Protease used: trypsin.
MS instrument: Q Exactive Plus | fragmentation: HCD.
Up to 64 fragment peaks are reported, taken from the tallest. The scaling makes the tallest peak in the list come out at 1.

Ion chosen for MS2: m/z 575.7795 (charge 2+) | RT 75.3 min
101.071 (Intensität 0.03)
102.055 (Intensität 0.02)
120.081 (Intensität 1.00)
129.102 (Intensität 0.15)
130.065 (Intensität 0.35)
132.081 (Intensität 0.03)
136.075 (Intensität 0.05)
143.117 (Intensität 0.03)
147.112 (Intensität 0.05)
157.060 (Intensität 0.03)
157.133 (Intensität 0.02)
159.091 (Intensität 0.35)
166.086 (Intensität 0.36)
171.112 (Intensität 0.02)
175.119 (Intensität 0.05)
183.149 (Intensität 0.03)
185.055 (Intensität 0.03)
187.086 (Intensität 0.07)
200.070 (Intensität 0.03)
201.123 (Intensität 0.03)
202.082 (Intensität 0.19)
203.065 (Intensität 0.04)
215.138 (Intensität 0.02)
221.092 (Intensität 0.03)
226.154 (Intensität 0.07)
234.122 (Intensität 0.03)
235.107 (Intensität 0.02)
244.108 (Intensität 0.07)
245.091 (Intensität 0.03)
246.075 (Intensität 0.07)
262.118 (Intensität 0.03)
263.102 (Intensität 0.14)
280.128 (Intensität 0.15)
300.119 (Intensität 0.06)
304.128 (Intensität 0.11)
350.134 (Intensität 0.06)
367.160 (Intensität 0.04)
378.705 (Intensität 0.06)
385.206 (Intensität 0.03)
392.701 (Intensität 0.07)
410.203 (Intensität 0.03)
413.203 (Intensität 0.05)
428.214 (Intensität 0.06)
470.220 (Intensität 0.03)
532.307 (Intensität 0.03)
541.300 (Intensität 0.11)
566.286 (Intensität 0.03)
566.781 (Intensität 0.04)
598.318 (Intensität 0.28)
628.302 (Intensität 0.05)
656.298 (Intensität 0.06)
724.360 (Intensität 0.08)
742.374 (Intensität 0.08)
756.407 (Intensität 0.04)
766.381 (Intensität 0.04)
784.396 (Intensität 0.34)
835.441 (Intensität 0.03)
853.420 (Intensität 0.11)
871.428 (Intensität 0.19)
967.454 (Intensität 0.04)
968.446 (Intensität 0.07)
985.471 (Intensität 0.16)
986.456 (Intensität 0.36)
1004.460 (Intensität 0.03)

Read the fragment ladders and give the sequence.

With a charge of 2+, the precursor at m/z 575.7795 amounts to 1149.544 Da as a neutral molecule.

y ions in order from the C-terminus, measured from water plus a proton (19.018):
y1 166.086: +147.068 = F
y2 280.128: +114.042 = N
y3 367.160: +87.032 = S
From the final y ion to the whole peptide (MH+): 783.39 = a gap, not read here

Reading the b ions from the N-terminus, with a proton (1.007) as the start:
b2 226.154: +225.147 = a gap that could be K + P
b4 428.214: +202.060 = a gap that could be A + M, or D + S
b5 541.300: +113.086 = L/I
b6 598.318: +57.018 = G
b7 784.396: +186.078 = W
b8 871.428: +87.032 = S
b9 985.471: +114.043 = N
Subtracting water and the last b ion from MH+: 147.07 = F

From these steps alone: [gap 225.147][gap 202.060]LGWSNF. L = Leu or Ile.

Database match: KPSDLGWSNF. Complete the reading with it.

KP weighs 225.148, for the gap of 225.147.
SD weighs 202.059, for the gap of 202.060.
The peptide's calculated mass is 1149.545 Da.

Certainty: 0.99
Fragment matches: 120.08 is Imm-F; 166.09 is y1; 159.09 is Imm-W; 784.40 is b7; 598.32 is b6; 202.08 is internal SN; 871.43 is b8; 985.47 is b9; 280.13 is y2; 263.10 is y2-NH3; 853.42 is b8-H2O; 541.30 is b5; 968.45 is b9-NH3; 392.70 is b7++; 244.11 is internal GW; 226.15 is b2; 428.21 is b4; 350.13 is y3-NH3; 300.12 is internal PSD; 656.30 is internal PSDLGW; 413.20 is internal PSDL; 203.07 is internal SD; 756.41 is a7; 766.38 is b7-H2O; 967.45 is b9-H2O; 367.16 is y3; 262.12 is y2-H2O; 185.06 is internal SD-H2O; 470.22 is internal PSDLG; 410.20 is b4-H2O; 143.12 is internal LG-CO; 171.11 is internal LG